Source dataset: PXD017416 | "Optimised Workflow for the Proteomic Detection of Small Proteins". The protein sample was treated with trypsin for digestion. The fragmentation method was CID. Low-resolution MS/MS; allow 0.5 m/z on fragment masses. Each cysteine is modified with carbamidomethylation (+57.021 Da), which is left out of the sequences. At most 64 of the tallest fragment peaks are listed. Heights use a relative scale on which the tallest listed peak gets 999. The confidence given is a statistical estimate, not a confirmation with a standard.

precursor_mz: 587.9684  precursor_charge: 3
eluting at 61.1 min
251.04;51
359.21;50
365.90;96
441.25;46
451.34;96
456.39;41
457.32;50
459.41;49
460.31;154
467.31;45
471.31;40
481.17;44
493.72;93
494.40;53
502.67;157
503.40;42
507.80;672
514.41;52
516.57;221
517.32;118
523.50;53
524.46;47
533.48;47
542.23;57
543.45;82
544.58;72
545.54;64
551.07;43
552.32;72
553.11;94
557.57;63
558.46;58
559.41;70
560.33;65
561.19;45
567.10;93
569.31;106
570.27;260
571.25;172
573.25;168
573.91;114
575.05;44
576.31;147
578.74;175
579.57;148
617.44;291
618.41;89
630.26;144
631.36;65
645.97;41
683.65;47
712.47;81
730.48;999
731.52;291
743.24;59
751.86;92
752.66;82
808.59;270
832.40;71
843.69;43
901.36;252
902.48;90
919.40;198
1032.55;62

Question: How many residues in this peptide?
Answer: 15 amino acid residues.

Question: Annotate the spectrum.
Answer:
617.44: y5
730.48: y6
365.90: y6^2
843.69: y7
523.50: y9^2
567.10: y10^2
630.26: b5
832.40: b7
919.40: b8
460.31: b8^2
1032.55: b9
573.25: b10^2
751.86: b13^2
808.59: b14^2
712.47: y6-H2O
451.34: b8-H2O^2
507.80: b9-H2O^2
618.41: y5+i
631.36: b5+i
731.52: y6+i

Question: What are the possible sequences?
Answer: ICDQISDSILDEILK
Reliability: almost certain, 99%

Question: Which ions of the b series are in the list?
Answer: b5, b7, b8, b9, b10, b13 and b14.

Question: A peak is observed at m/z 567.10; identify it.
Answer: The peak at m/z 567.10 is assigned to y10^2, which represents the last 10 residues (SDSILDEILK), charge 2+.